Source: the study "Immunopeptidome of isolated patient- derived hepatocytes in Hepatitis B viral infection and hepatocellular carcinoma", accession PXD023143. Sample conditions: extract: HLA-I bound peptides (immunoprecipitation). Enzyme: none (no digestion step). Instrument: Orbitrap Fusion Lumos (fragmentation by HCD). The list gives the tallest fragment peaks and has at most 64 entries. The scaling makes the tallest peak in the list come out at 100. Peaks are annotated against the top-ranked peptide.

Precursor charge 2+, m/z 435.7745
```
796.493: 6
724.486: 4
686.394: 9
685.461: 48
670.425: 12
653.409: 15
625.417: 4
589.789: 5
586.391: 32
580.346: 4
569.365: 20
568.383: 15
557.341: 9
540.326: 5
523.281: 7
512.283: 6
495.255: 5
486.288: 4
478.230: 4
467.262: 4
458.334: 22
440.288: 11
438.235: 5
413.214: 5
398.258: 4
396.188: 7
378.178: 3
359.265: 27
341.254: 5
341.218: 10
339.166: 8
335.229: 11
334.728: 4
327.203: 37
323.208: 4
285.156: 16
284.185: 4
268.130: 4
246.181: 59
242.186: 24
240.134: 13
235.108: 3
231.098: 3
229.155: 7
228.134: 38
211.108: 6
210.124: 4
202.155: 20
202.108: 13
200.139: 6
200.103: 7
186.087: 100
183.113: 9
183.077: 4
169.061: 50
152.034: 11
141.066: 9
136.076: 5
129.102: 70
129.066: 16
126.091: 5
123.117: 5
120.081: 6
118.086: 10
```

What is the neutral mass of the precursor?
From (m/z − 1.00728) × 2 we get 869.534 Da.

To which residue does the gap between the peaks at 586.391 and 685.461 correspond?
Peak-to-peak difference 99.070; matches valine (V), residue mass 99.068.

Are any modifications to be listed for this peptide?
None.

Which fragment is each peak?
186.087 -> b2; 246.181 -> y2; 169.061 -> b2-NH3; 685.461 -> y6; 228.134 -> internal QV; 327.203 -> internal VQV; 586.391 -> y5; 359.265 -> y3; 242.186 -> internal LK; 458.334 -> y4; 569.365 -> y5-NH3; 285.156 -> b3; 440.288 -> internal VQVL; 341.218 -> internal QVL; 118.086 -> y1; 229.155 -> y2-NH3; 396.188 -> b4-NH3; 200.139 -> internal QV-CO; 796.493 -> y7-NH3; 512.283 -> b5; 413.214 -> b4; 341.254 -> y3-H2O; 495.255 -> b5-NH3; 268.130 -> b3-NH3

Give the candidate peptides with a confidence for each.
GQVQVLKV
Est. probability: 99%
Alternatives: none

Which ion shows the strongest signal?
The annotation at m/z 186.087 is b2, which stands for the first 2 residues (GQ), charge 1+.

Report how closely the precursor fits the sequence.
The deviation from the calculated m/z of 435.7740 is +1.1 ppm.

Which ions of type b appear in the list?
b2, b3, b4 and b5.

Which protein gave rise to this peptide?
Importin-11 (IPO11, Q9UI26), residues 744 to 751.